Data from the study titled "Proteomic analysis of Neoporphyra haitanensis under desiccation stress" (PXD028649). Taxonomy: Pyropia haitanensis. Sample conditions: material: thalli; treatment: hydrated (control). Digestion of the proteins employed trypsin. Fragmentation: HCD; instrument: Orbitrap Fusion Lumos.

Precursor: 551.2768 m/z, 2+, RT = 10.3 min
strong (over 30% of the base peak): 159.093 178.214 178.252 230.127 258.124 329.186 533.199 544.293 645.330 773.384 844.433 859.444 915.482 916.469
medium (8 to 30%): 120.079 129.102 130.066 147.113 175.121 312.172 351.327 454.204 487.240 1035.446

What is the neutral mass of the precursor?
1100.539 Da = 2 × (m/z − 1.00728).

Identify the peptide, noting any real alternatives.
WAAQTSQPGR
Posterior probability: 0.99
Alternatives: none close

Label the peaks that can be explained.
Imm-W at 159.093; y1 at 175.121; a2 at 230.127; b2 at 258.124; y3-NH3 at 312.172; y5 at 544.293; y6 at 645.330; y7 at 773.384; y8 at 844.433; y9 at 915.482

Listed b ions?
b2.

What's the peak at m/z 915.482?
m/z 915.482 is due to y9, that is, the last 9 residues (AAQTSQPGR), charge 1+.

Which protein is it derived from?
Uncharacterized protein (I4F81_003334, A0ACC3BRW8, Pyropia yezoensis), residues 939 to 948.